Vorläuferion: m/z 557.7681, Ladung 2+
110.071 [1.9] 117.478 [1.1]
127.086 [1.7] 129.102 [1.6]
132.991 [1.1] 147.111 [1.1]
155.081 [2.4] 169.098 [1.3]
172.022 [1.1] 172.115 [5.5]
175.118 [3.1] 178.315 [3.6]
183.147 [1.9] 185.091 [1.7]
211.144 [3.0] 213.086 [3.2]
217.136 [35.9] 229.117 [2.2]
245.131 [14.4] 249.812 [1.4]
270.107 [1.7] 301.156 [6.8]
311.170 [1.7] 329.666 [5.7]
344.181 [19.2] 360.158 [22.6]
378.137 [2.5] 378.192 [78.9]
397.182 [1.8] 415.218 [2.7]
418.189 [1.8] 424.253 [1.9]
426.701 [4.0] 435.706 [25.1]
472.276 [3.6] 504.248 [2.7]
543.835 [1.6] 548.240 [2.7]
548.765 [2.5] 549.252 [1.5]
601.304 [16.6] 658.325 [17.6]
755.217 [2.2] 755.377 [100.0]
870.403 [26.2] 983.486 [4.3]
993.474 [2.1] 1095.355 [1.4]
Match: MLDPGPSNQR
Posterior probability: 99%
PTMs: none
Formula: C45H75N15O16S
Mass error: -1.8 ppm
Matched intensity: 85%
Backbone bonds with an ion: 7 of 9
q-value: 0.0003
Neutral mass: 1113.522 Da
Residues the ladder does not order: S7-Q9
Fragment annotation: int PG-28 (127.086), int PG (155.081), y1 (175.118), int PS (185.091), int DP (213.086), a2 (217.136), int LD (229.117), b2 (245.131), int DPG (270.107), y5^2 (301.156), y6^2 (329.666), b3 (360.158), y7^2 (378.192), y8-18^2 (426.701), y8^2 (435.706), y4 (504.248), precursor-18^2 (548.765), precursor-17^2 (549.252), y5 (601.304), y6 (658.325), y7 (755.377), y8 (870.403), y9 (983.486)

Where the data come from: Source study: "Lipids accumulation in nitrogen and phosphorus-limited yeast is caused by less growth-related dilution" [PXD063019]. Species listed for the study: Yarrowia lipolytica and Rhodotorula toruloides. Sample details: strain: IFO0880; material: cells; method: label-free data-dependent acquisition, Orbitrap Fusion Lumos. Enzyme: trypsin. Fragmentation was carried out by HCD.